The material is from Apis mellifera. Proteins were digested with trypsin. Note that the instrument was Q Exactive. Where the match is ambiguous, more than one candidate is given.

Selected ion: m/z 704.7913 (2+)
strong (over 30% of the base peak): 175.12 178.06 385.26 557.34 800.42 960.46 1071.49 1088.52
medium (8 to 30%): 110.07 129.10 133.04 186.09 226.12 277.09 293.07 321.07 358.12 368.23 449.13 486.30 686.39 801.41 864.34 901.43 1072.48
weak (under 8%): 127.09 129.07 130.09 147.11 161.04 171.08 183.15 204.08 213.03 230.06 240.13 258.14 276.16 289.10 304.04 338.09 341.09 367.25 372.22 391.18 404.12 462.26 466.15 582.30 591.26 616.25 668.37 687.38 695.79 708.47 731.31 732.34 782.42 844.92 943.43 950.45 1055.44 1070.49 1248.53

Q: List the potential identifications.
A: C[Carbamidomethyl]C[Carbamidomethyl]QC[Carbamidomethyl]NEATPIR
Confidence: 99%

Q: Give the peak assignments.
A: y8 = 960.46, y3 = 385.26, y9 = 1088.52, y5 = 557.34, y7 = 800.42, y1 = 175.12, y9-NH3 = 1071.49, y4 = 486.30, b2 = 321.07, y6 = 686.39, a1 = 133.04, b3 = 449.13, y3-NH3 = 368.23, a2 = 293.07, internal C[Carbamidomethyl]Q = 289.10, y8-NH3 = 943.43, y6-H2O = 668.37, y7-H2O = 782.42, y9-H2O = 1070.49, y10 = 1248.53, y3-H2O = 367.25

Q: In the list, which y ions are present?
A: y1, y3, y4, y5, y6, y7, y8, y9 and y10.

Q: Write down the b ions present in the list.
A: b2 and b3.

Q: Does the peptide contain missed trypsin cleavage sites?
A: Missed sites: 0.

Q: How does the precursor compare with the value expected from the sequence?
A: The calculated m/z comes out at 704.7919, for an error of -0.9 ppm.